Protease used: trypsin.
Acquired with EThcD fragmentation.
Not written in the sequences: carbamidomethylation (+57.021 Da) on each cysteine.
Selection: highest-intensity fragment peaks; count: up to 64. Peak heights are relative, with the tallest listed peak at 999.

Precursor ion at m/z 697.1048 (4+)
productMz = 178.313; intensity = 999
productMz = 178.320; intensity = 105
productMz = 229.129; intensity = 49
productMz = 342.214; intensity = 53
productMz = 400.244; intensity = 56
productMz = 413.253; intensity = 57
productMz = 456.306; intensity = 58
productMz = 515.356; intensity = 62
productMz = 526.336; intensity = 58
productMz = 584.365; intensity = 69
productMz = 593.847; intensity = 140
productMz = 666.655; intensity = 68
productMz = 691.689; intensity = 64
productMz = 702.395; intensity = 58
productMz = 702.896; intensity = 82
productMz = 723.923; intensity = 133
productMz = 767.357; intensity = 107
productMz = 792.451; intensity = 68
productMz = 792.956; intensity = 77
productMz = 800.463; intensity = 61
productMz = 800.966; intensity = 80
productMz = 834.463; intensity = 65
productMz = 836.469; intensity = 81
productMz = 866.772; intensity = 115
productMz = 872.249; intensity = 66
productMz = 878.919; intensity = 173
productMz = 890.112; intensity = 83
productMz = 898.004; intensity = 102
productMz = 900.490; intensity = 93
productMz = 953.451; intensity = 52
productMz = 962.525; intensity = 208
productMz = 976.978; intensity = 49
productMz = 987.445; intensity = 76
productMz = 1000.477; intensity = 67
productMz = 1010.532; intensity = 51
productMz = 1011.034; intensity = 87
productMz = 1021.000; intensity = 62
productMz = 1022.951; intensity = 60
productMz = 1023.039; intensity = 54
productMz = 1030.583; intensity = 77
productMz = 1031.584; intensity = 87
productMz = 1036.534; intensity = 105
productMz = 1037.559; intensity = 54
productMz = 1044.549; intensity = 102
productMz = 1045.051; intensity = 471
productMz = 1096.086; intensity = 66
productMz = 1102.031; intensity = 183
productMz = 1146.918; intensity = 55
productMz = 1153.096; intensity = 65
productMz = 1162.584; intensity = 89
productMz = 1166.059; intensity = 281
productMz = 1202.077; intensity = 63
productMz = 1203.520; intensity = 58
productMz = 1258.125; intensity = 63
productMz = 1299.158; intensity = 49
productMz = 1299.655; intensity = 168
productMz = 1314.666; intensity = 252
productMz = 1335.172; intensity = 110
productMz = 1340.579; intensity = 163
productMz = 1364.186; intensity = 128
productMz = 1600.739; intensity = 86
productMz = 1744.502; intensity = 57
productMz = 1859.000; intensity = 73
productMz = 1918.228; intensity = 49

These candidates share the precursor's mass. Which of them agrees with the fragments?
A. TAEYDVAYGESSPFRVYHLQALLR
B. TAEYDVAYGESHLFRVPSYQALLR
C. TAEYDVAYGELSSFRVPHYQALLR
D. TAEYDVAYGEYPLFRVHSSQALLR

Selected: B, TAEYDVAYGESHLFRVPSYQALLR.

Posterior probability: 99%
Labelled peaks:
800.463: y13(2+)
456.306: z4
584.365: z5 +Q
834.463: z7 +SY
1030.583: z9 +VP
593.847: z10(2+) +R
723.923: z12(2+) +LF
792.451: z13(2+) +H
900.490: z15(2+) +ES
1010.532: z17(2+) +YG
1153.096: z20(2+) +DVA
1299.158: z22(2+) +EY
890.112: z23(3+) +A
767.357: c7
987.445: c9 +YG
1203.520: c11 +ES
1340.579: c12 +H
1600.739: c14 +LF
878.919: c15(2+) +R
976.978: c17(2+) +VP
1102.031: c19(2+) +SY
1166.059: c20(2+) +Q
1258.125: c22(2+) +AL
1314.666: c23(2+) +L
1045.051: y18-18(2+)
1031.584: z9+1
792.956: z13(2+) isotope
800.966: y13(2+) isotope
1011.034: z17(2+) isotope